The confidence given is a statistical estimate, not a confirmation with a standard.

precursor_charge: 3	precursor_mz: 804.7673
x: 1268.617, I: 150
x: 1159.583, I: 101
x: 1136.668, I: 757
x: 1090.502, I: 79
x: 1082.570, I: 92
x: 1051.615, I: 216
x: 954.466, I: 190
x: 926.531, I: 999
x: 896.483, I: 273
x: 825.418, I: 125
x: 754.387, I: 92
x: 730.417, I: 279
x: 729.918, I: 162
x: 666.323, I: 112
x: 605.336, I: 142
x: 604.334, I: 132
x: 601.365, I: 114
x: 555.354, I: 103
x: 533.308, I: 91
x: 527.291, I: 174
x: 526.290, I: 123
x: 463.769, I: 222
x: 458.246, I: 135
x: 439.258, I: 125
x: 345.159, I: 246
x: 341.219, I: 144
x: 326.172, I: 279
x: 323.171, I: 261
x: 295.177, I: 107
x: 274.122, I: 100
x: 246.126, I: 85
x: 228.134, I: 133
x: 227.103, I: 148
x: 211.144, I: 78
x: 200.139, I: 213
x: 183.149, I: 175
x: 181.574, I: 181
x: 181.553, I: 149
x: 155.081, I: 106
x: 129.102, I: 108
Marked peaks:
y5	601.365
y6 +E	730.417
y8 +PV	926.531
y8++	463.769
y10 +PI	1136.668
y14++	729.918
b8	754.387
b9 +A	825.418
b10 +E	954.466
b3-H2O	295.177
b7-NH3	666.323
internal-PG	155.081
internal-PI-CO	183.149
internal-PI	211.144
internal-EP	227.103
internal-PGPA	323.171
internal-PVE	326.172
internal-IPVE	439.258
internal-PGPAPI	533.308
Possible peptides:
  IAQQQGGAAEPGPAPIPVEVRVDL 0.90
Modifications: none
Monoisotopic mass: 2411.2809 Da
Error: -0.3 ppm
Intensity explained: 59%
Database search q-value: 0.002
Protein: Leucine-rich repeat-containing protein 14 (LRRC14, Q15048)
Taxon: Homo sapiens
Observed mass: 2411.280 Da
Specificity: one end was not made by the enzyme

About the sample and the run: Sample species: Homo sapiens. Proteolysis was carried out with chymotrypsin. The instrument was Orbitrap Eclipse, and the fragmentation method was HCD.